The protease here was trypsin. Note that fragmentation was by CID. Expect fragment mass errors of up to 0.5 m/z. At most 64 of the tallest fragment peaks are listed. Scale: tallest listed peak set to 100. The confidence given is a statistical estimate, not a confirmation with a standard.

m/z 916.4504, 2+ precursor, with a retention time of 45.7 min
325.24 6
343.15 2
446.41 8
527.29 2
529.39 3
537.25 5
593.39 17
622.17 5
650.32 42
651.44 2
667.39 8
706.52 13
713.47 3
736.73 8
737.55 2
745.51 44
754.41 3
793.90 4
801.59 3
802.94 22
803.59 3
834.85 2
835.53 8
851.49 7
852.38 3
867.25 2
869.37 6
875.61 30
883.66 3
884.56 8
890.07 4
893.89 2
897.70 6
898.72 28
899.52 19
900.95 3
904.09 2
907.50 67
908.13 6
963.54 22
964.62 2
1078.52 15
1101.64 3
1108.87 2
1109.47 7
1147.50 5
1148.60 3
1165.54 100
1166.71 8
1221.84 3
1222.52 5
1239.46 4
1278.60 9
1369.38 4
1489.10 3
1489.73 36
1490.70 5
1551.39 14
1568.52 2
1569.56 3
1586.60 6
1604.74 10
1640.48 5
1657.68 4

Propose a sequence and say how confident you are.
* QVDPNISDQEIM[Oxidation]TVAR, firm

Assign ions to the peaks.
y10: 1165.54
prec-H2O 2+: 907.50
y13 2+: 745.51
b6-NH3: 650.32
y13: 1489.73
y14 2+: 802.94
y8: 963.54
y5: 593.39
y9: 1078.52
y6: 706.52
y14: 1604.74
y11: 1278.60
b6: 667.39
y10 M+1: 1166.71
y4: 446.41
y7: 835.53
b10-NH3: 1109.47
b8-H2O: 851.49
b8: 869.37
b3-H2O: 325.24
y10-H2O: 1147.50
b11-NH3: 1222.52
b5-NH3: 537.25
y13 M+1: 1490.70
b15: 1657.68
b11: 1239.46
b7: 754.41
b3: 343.15
y8 M+1: 964.62
b6-NH3 M+1: 651.44

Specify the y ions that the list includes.
y4, y5, y6, y7, y8, y9, y10, y11, y13 and y14.

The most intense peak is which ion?
The peak at m/z 1165.54 is y10: the last 10 residues (SDQEIMTVAR), charge 1+.

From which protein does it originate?
EF-hand domain-containing family member C2 (A0A8W8ISY1), residues 585 to 600; the same sequence is also encoded elsewhere (other genes: 3).

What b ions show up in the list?
b3, b6, b7, b8, b11 and b15.